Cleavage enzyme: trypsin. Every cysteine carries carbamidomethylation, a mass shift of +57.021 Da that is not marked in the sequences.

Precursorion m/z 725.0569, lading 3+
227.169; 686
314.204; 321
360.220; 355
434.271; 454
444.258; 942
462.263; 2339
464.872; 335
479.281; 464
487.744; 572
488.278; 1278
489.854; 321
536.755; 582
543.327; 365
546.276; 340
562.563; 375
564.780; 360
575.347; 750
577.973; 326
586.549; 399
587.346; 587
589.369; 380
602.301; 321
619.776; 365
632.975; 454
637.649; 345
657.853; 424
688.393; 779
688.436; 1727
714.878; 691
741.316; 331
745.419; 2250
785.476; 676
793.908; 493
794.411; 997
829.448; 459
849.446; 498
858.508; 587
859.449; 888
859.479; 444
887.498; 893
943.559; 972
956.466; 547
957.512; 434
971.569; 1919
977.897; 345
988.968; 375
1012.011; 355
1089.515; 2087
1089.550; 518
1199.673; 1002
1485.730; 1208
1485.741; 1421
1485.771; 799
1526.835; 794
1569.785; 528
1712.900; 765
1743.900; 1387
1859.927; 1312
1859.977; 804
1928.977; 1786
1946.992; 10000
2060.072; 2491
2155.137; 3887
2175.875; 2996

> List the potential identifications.
IISFKVPWIDDNGTVQVNK
Confidence: very strong
Competing matches: n/a

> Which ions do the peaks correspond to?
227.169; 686 unknown
314.204; 321 b3
360.220; 355 y3
434.271; 454 unknown
444.258; 942 unknown
462.263; 2339 unknown
464.872; 335 unknown
479.281; 464 unknown
487.744; 572 y9^2+
488.278; 1278 y4
489.854; 321 unknown
536.755; 582 y10-NH3^2+
543.327; 365 unknown
546.276; 340 unknown
562.563; 375 unknown
564.780; 360 unknown
575.347; 750 unknown
577.973; 326 unknown
586.549; 399 unknown
587.346; 587 y5
589.369; 380 b5
602.301; 321 unknown
619.776; 365 unknown
632.975; 454 unknown
637.649; 345 unknown
657.853; 424 b11^2+
688.393; 779 y6
688.436; 1727 b6
714.878; 691 b12^2+
741.316; 331 internal PWIDDN
745.419; 2250 y7
785.476; 676 unknown
793.908; 493 b14^2+
794.411; 997 unknown
829.448; 459 unknown
849.446; 498 unknown
858.508; 587 unknown
859.449; 888 y8
859.479; 444 unknown
887.498; 893 unknown
943.559; 972 unknown
956.466; 547 y9-H2O
957.512; 434 unknown
971.569; 1919 b8
977.897; 345 unknown
988.968; 375 unknown
1012.011; 355 unknown
1089.515; 2087 y10
1089.550; 518 unknown
1199.673; 1002 b10
1485.730; 1208 y13
1485.741; 1421 unknown
1485.771; 799 b13
1526.835; 794 unknown
1569.785; 528 b14-NH3
1712.900; 765 y15
1743.900; 1387 unknown
1859.927; 1312 unknown
1859.977; 804 y16
1928.977; 1786 y17-H2O
1946.992; 10000 y17
2060.072; 2491 y18
2155.137; 3887 unknown
2175.875; 2996 unknown

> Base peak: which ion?
m/z 1946.992 is y17: the last 17 residues (SFKVPWIDDNGTVQVNK), charge 1+.

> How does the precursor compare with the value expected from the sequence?
The calculated m/z equals 725.0599; accordingly, the error equals -4.2 ppm.

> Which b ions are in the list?
b3, b5, b6, b8, b10, b11, b12, b13 and b14.

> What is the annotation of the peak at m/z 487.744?
The signal at m/z 487.744 corresponds to y9^2+, namely the last 9 residues (DNGTVQVNK), charge 2+.